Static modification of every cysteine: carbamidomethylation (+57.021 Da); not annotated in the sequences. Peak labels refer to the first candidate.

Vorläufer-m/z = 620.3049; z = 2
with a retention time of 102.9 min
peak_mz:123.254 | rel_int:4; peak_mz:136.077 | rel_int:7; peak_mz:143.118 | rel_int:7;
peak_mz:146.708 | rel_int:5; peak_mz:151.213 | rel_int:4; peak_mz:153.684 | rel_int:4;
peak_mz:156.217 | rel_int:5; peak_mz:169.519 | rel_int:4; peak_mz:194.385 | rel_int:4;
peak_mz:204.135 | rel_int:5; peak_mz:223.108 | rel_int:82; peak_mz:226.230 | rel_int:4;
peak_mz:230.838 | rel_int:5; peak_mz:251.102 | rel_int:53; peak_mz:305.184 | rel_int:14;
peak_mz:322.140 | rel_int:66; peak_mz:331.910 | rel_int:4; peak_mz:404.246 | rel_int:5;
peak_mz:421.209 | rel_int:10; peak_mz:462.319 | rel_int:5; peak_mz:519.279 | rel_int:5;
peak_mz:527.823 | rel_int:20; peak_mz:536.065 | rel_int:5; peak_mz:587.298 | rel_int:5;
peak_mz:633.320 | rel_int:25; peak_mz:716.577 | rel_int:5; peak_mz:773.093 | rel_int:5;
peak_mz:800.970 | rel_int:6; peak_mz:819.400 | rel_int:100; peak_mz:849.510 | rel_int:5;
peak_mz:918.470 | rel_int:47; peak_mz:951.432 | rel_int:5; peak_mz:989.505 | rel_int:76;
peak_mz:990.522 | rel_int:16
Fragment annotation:
204.135	y2
305.184	y3
404.246	y4
519.279	y5
633.320	y6
819.400	y7
918.470	y8
989.505	y9
251.102	b2
322.140	b3
421.209	b4
223.108	a2
136.077	Imm-Y
Rank 1: SYAVWNDVTGK 0.99
Formula: C56H82N14O18
Monoisotopic mass: 1238.5932 Da
Intensity explained: 80%
Bond coverage: 8 of 10
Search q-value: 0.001
Cleavage: one end was not made by the enzyme

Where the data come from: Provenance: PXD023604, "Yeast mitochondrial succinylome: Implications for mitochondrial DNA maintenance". The origin of the sample is Saccharomyces cerevisiae. Experimental condition: material: mitochondria (mitoplasts); genotype: wild type; extract: anti-succinyllysine enrichment. The proteins had been digested by trypsin. For these measurements the instrument was LTQ Orbitrap Elite and fragmentation was done by HCD.